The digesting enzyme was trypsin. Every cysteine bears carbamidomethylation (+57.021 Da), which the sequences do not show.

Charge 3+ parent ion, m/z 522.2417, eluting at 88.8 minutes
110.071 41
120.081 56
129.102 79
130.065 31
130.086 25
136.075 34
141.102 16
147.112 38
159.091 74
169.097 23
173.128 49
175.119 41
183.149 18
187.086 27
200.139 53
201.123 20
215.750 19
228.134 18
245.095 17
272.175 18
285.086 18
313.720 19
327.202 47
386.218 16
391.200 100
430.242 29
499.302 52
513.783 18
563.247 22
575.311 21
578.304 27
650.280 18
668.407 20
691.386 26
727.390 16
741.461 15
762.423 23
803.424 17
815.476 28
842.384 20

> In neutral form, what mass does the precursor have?
1563.703 Da, from (m/z − 1.00728) × 3.

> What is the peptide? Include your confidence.
1) KAWIWDDSGDPM(+15.99)K	confident, 99%

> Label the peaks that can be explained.
129.10 → y1-H2O
130.09 → y1-NH3
147.11 → y1
159.09 → immonium W
200.14 → b2
327.20 → y3-CH4SO
386.22 → b3
391.20 → y3
499.30 → b4
563.25 → y5
650.28 → y6

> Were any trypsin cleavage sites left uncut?
1 skipped, after K1.

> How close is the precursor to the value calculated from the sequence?
The computed m/z is 522.2415; the error is therefore +0.3 ppm.